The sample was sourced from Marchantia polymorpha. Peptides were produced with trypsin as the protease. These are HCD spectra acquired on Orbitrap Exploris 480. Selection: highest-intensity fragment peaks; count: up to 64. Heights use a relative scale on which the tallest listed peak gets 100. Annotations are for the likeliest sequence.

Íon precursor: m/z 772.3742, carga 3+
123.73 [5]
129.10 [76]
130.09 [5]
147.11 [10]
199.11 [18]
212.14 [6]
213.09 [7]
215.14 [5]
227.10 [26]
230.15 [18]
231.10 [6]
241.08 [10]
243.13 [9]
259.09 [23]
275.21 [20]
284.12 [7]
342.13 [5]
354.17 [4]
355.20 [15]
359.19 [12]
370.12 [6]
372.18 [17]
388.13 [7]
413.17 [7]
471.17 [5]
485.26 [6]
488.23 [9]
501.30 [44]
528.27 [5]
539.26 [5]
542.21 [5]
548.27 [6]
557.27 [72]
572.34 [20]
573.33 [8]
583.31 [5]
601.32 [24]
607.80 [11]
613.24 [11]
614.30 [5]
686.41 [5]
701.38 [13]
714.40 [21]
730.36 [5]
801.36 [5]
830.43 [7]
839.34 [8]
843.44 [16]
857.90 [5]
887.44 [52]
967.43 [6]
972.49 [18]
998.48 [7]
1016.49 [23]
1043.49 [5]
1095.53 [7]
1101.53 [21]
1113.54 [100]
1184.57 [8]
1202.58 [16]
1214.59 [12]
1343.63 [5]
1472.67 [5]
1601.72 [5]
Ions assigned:
147.11 y1
275.21 y2
501.30 y4
572.34 y5
701.38 y6
830.43 y7
887.44 y8
1016.49 y9
1113.54 y10
557.27 y10++
1214.59 y11
607.80 y11++
1343.63 y12
1472.67 y13
1601.72 y14
801.36 y14++
857.90 y15++
1043.49 y18++
230.15 b2
359.19 b3
488.23 b4
601.32 b5
714.40 b6
843.44 b7
972.49 b8
1101.53 b9
1202.58 b10
129.10 y1-H2O
130.09 y1-NH3
998.48 y9-H2O
1095.53 y10-H2O
548.27 y10-H2O++
212.14 b2-H2O
583.31 b5-H2O
1184.57 b10-H2O
686.41 a6
199.11 int(TP)
213.09 int(ET-H2O)
215.14 int(EI-CO)
227.10 int(PE)
231.10 int(ET)
241.08 int(EE-H2O)
243.13 int(EI)
259.09 int(EE)
284.12 int(PEG)
354.17 int(EEI-H2O)
355.20 int(PEK)
370.12 int(EEE-H2O)
372.18 int(EEI)
388.13 int(EEE)
413.17 int(PEGE)
485.26 int(EEII)
542.21 int(PEGEE)
613.24 int(PEGEEA)
Top hit: TKEEIIEEETPEGEEAPEKK
Match probability: 0.99
Calculated mass: 2314.1064 Da
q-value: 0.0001
Order taken from the database: T1-K2, P17-E18